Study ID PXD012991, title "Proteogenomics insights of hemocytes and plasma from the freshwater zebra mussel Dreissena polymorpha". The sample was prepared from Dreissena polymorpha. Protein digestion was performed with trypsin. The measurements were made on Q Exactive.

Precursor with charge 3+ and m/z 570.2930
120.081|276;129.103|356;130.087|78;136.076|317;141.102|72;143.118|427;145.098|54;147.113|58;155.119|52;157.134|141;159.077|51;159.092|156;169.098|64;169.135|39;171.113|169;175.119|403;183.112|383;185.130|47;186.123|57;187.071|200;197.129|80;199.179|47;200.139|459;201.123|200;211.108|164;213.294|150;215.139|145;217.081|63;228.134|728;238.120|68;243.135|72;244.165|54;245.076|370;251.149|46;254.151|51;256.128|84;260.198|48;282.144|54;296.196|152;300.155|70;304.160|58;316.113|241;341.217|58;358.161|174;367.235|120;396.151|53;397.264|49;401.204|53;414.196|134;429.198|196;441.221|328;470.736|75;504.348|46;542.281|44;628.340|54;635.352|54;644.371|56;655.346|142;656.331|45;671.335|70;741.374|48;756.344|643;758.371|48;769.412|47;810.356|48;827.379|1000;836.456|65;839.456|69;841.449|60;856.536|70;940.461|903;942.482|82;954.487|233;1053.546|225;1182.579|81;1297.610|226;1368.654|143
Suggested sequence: INLADEILAWEHER
Est. probability: 99%
Mods: none | Calculated mass: 1707.8580 Da | Precursor error: -0.5 ppm | Bonds covered: 11 of 13 | Protein match: BOS complex subunit NCLN (DPMN_110669, A0A9D4QNA9) | Residues: 311-324 | Measured neutral mass: 1707.857 Da
Peak identities:
ion	m/z
y1+ +R	175.119
y2+ +E	304.160
y3+ +H	441.221
y5+ +WE	756.344
y6+ +A	827.379
y6++	414.196
y7+ +L	940.461
y7++	470.736
y8+ +I	1053.546
y9+ +E	1182.579
y10+ +D	1297.610
y11+ +A	1368.654
y12++ +L	741.374
b2+ +IN	228.134
b3+ +L	341.217
b6+ +ADE	656.331
b7+ +I	769.412
y6-NH3+	810.356
b2-NH3+	211.108
a2+	200.139
internal LA-CO	157.134
internal AD-CO	159.077
internal LA	185.130
internal AD	187.071
internal EI-CO	215.139
internal DE-CO	217.081
internal EI	243.135
internal DE	245.076
internal LAD	300.155
internal ADE	316.113
internal DEI	358.161
internal EHE	396.151
internal LADE	429.198
imm. W	159.092